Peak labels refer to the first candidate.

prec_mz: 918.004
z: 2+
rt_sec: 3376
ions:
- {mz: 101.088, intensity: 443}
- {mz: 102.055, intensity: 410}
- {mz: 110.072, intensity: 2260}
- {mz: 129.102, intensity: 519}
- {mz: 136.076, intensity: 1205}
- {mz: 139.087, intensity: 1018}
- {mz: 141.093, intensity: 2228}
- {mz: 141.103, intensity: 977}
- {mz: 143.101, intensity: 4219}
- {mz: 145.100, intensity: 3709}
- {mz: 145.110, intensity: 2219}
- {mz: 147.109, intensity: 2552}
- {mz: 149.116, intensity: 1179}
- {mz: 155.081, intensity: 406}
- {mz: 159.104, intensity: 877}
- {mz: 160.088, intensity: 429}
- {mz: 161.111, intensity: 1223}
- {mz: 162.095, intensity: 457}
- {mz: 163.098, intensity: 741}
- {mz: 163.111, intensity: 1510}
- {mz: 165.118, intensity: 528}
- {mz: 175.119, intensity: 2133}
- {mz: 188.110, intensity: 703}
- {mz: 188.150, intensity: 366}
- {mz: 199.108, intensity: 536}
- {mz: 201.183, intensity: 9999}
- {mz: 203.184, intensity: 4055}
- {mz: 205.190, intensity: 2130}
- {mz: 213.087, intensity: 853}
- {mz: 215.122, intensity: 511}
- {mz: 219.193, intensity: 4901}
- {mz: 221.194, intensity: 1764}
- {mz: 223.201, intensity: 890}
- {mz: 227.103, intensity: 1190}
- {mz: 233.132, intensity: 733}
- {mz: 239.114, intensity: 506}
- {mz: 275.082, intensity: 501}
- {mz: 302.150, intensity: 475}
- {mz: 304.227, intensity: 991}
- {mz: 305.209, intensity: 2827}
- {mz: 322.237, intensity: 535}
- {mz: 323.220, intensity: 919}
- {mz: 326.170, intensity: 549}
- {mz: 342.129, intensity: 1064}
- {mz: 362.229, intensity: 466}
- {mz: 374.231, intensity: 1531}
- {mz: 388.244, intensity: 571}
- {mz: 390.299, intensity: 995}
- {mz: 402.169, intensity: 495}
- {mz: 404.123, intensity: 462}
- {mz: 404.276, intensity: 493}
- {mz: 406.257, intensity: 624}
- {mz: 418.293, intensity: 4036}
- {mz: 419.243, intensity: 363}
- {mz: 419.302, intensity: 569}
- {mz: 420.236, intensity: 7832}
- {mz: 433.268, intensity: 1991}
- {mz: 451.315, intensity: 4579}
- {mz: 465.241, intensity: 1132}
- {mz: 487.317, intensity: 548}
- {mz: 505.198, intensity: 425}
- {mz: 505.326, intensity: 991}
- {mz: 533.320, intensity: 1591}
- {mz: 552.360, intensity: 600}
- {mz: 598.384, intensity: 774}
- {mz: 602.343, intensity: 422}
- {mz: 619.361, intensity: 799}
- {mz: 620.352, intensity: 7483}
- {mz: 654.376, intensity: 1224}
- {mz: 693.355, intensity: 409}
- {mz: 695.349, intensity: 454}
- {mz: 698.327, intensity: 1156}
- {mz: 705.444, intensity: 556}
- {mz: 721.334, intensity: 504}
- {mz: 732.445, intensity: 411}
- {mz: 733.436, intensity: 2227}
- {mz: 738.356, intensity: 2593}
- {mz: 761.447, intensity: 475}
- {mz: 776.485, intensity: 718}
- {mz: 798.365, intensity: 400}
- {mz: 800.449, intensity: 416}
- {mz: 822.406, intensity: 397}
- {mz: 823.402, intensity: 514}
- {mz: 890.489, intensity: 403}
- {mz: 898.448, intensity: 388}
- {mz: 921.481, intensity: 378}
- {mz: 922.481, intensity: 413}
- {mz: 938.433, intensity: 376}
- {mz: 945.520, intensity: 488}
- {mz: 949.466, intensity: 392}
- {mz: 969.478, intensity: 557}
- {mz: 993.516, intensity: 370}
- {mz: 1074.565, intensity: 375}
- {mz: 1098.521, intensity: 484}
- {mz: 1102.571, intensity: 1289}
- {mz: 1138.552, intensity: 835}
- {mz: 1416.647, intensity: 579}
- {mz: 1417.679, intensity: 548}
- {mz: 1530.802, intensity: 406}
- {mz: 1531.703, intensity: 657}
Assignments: 451.32 (y1), 598.38 (y2), 761.45 (y3), 890.49 (y4), 1102.57 (y6), 418.29 (b1), 505.33 (b2), 620.35 (b3), 733.44 (b4), 945.52 (b6), 1074.57 (b7), 487.32 (b2-H2O), 602.34 (b3-H2O), 390.30 (a1), 705.44 (a4), 326.17 (internal-N(+0.98)IP), 342.13 (internal-PDE), 102.06 (E immonium), 136.08 (Y immonium), 305.21 (intact tag)
Plausible peptides:
  (+304.21)-ISN(+0.98)IPDEYFK(+304.21) (prob. 0.99)
PTMs: an iTRAQ 8-plex tag on the N-terminus, deamidation on N3 and an iTRAQ 8-plex tag on K10; Formula: C71[13C]14H131N17[15N]2O25; Calculated monoisotopic mass: 1833.9974 Da; Bond coverage: 8 of 9; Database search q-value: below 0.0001; From protein: Lumican (LUM, P51884); Position in protein: 217-226

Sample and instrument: Organism of origin: Homo sapiens. The study looks for proteins that differ in uterosacral ligament connective tissue between women with pelvic organ prolapse and control women. Tissue from four prolapse patients and four controls was labelled with iTRAQ, and the labelled samples were pooled and analysed together; candidates were checked by western blot. Experimental condition: material: uterosacral ligament connective tissue. The digestion used trypsin. The instrument in this experiment was Q Exactive.